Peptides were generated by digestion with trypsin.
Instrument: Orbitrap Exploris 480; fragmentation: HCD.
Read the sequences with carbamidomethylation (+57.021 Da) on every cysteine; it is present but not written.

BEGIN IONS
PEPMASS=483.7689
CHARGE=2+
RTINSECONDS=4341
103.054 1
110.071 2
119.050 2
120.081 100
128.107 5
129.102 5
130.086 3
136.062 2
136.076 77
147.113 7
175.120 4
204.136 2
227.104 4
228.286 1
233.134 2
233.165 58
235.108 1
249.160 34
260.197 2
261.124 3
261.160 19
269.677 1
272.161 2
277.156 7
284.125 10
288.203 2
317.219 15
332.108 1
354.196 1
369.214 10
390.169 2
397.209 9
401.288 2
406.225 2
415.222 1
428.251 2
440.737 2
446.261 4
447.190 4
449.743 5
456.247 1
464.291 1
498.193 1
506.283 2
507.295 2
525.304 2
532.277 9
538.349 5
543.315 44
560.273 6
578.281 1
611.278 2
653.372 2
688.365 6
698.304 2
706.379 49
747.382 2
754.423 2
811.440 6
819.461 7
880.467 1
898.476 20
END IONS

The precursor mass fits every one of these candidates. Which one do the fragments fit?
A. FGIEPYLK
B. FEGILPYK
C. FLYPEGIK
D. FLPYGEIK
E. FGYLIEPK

Choose C, FLYPEGIK. The counts of b and y ions that match are 3 for A, 2 for B, 9 for C, 6 for D and 2 for E.

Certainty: 99%
Interpreted peaks: immonium F at 120.08, y1-18 at 129.10, y1-17 at 130.09, immonium Y at 136.08, y1 at 147.11, int PE at 227.10, a2 at 233.17, y2 at 260.20, int YP at 261.12, b2 at 261.16, y5^2 at 272.16, int PEG at 284.13, y3 at 317.22, int YPE at 390.17, int PEGI at 397.21, y4-18 at 428.25, y4 at 446.26, int YPEG at 447.19, y5-18 at 525.30, y5 at 543.32, y6-18 at 688.37, y6 at 706.38, y7 at 819.46
Likely co-fragmented peptide: YIYLSGTDHIIR/3 at m/z 484.26, with y1 at 175.12, b2 at 277.16, y2 at 288.20, y3 at 401.29, y4 at 538.35, y5 at 653.37, y6 at 754.42, y7 at 811.44, y8 at 898.48